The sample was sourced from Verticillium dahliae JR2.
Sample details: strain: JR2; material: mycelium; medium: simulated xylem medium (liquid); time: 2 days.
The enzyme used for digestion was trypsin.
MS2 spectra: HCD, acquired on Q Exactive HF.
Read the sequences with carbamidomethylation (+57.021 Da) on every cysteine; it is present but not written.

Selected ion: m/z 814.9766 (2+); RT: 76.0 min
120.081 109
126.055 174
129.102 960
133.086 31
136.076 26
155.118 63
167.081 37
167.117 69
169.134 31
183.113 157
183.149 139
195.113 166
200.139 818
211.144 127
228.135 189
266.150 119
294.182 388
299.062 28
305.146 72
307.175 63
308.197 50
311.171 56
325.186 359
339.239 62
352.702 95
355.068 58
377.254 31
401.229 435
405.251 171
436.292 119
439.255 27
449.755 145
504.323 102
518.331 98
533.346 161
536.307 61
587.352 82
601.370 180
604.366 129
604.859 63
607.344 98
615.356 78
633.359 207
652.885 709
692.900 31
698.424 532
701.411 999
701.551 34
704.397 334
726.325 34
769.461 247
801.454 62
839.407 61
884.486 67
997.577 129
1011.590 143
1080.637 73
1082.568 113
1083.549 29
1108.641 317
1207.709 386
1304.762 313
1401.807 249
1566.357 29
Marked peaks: 294.18 = y2 +KF, 504.32 = y4 +PL, 601.37 = y5 +P, 698.42 = y6 +P, 769.46 = y7 +A, 884.49 = y8 +D, 997.58 = y9 +L, 1207.71 = y11 +PI, 1304.76 = y12 +P, 652.89 = y12 2+, 1401.81 = y13 +P, 701.41 = y13 2+, 228.14 = b2 +NL, 325.19 = b3 +P, 692.90 = y13-NH3 2+, 307.18 = b3-H2O, 615.36 = b6-NH3, 200.14 = a2, 167.12 = int PP-CO, 183.15 = int LP-CO, 195.11 = int PP, 211.14 = int LP, 266.15 = int APP, 308.20 = int LPP, 339.24 = int PLK, 405.25 = int LPPP, 436.29 = int PPLK, 439.26 = int PILD, 518.33 = int PPPIL, 533.35 = int PPPLK, 536.31 = int PPILD, 607.34 = int PPILDA, 633.36 = int PPPILD, 120.08 = imm. F
Top hit: NLPPPILDAPPPLKF (prob. 0.99)
Mods: none; Molecular formula: C80H125N17O19; Backbone bonds with an ion: 10 of 14; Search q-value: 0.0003; Protein's organism: Verticillium dahliae; Neutral mass: 1627.939 Da; Order not fixed by the main ion series: N1-L2, P5-I6, P12-L13, K14-F15